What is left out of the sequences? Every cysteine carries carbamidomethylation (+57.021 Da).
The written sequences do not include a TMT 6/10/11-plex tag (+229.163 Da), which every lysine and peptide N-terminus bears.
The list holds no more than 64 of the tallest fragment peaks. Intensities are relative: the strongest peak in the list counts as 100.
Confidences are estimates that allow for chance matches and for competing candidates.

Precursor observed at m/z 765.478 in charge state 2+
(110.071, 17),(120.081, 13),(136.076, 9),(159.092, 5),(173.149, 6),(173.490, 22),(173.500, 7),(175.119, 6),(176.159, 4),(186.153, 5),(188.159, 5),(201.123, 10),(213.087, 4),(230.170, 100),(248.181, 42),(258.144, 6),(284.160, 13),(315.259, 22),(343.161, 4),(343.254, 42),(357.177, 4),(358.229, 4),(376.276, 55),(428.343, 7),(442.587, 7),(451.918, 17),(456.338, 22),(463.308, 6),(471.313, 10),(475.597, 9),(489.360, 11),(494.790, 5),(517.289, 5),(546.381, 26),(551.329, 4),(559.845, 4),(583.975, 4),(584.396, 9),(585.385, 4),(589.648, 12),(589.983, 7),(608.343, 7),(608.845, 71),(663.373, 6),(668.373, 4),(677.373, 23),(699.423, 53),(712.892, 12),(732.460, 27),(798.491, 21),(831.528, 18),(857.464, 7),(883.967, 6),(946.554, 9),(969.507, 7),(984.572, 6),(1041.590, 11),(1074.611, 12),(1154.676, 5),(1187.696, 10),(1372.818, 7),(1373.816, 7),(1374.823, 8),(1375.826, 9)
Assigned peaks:
159.092	W immonium
230.170	whole tag
315.259	a1+
343.161	internal QDV
343.254	b1+
357.177	internal IQD
376.276	y1+
428.343	a2+
456.338	b2+
489.360	y2+
546.381	y3+
584.396	b3+
699.423	b4+
732.460	y4+
798.491	b5+
831.528	y5+
946.554	y6+
984.572	b6+
1041.590	b7+
1074.611	y7+
1154.676	b8+
1187.696	y8+
Best hit: LIQDVWGIK - very high
Modifications: only the fixed ones; Calculated mass: 1528.9383 Da; Intensity explained: 52%; Cleavages seen: 8 of 8; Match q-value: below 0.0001; Precursor neutral mass: 1528.941 Da; Residues whose order the peaks leave open: none

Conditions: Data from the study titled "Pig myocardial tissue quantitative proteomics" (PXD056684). Organism(s): Sus scrofa domesticus. The sample: strain: Large White; material: myocardial tissue. Protease used: trypsin. Data were collected with HCD fragmentation on Orbitrap Fusion.